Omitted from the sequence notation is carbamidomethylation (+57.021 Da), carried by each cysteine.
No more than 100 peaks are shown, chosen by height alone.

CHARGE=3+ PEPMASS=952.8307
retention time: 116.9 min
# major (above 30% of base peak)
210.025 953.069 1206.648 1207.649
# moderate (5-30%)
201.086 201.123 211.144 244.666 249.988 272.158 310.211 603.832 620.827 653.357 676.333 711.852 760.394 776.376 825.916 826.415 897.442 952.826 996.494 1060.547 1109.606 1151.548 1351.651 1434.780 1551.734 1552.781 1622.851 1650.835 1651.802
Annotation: y6 at 760.39; y7 +H at 897.44; y8 +V at 996.49; y9 +L at 1109.61; y10 +P at 1206.65; y10 2+ at 603.83; y11 2+ +V at 653.36; y12 +E at 1434.78; b2 +SI at 201.12; b3 +A at 272.16; b12 at 1351.65; b12 2+ at 676.33; b13 2+ +A at 711.85; b14 +E at 1551.73; b14 2+ at 776.38; b15 +V at 1650.84; b15 2+ at 825.92; parent 3+ at 952.83; int AE at 201.09; int PL at 211.14; int VPL at 310.21; b15 2+ isotope at 826.42; y10 isotope at 1207.65
Leading candidate: SIAEKGRYGNFQAEVPLVHYSSYLK, probability 90%
Mods: none
Precursor mass error: +3.4 ppm
Bond coverage: 10 of 24
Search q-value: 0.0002
Stretches of unproven order: S1-I2, E4-Q12, Y20-K25

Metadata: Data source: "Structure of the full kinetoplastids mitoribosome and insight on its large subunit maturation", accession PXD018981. Species in the dataset: Leishmania tarentolae and Trypanosoma cruzi cruzi. Proteolytic enzyme: trypsin. MS used: Q Exactive.